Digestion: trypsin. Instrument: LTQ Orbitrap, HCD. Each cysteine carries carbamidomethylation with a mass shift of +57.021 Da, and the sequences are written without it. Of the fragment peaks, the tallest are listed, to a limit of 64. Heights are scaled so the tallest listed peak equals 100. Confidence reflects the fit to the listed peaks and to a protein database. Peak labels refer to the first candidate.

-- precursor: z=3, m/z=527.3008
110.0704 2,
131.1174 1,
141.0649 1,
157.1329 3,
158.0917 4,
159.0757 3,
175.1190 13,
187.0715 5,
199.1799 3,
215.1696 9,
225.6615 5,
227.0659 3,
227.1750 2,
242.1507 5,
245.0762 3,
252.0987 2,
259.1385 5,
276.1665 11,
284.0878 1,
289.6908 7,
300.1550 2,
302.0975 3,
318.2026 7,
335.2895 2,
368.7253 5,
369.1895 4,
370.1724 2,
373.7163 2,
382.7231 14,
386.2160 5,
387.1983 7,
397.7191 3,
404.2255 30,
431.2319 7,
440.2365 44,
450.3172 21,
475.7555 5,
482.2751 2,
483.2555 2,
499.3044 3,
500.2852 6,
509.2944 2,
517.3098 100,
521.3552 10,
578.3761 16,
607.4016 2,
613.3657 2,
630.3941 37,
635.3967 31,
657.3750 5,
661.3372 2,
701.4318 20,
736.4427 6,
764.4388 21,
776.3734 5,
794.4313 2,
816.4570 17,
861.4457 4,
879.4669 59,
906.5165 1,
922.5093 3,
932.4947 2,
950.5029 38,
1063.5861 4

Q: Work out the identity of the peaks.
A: 175.1190 is y1, 276.1665 is y2, 404.2255 is y3, 517.3098 is y4, 630.3941 is y5, 701.4318 is y6, 816.4570 is y7, 335.2895 is b3, 450.3172 is b4, 225.6615 is b4^2, 521.3552 is b5, 578.3761 is b6, 289.6908 is b6^2, 635.3967 is b7, 318.2026 is b7^2, 764.4388 is b8, 382.7231 is b8^2, 879.4669 is b9, 440.2365 is b9^2, 950.5029 is b10, 475.7555 is b10^2, 1063.5861 is b11, 158.0917 is y1-NH3, 259.1385 is y2-NH3, 386.2160 is y3-H2O, 387.1983 is y3-NH3, 499.3044 is y4-H2O, 500.2852 is y4-NH3, 613.3657 is y5-NH3, 373.7163 is b8-H2O^2, 431.2319 is b9-H2O^2, 932.4947 is b10-H2O, 607.4016 is a7, 736.4427 is a8, 922.5093 is a10, 159.0757 is internal-AD-CO, 187.0715 is internal-AD, 199.1799 is internal-IL-CO, 227.0659 is internal-ED-H2O, 227.1750 is internal-IL, 242.1507 is internal-LQ, 245.0762 is internal-ED, 284.0878 is internal-GED-H2O, 300.1550 is internal-DAI, 302.0975 is internal-GED

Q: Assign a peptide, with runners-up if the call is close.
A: [Dimethyl:2H(4)]-AK[Dimethyl:2H(4)]ADAGGEDAILQTR
Chance of being right: 90%

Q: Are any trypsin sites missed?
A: Missed sites: 0.

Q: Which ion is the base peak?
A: Identity of m/z 517.3098: y4 - the last 4 residues (LQTR), charge 1+.

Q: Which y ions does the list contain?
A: y1, y2, y3, y4, y5, y6 and y7.

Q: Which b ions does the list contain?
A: b3, b4, b5, b6, b7, b8, b9, b10 and b11.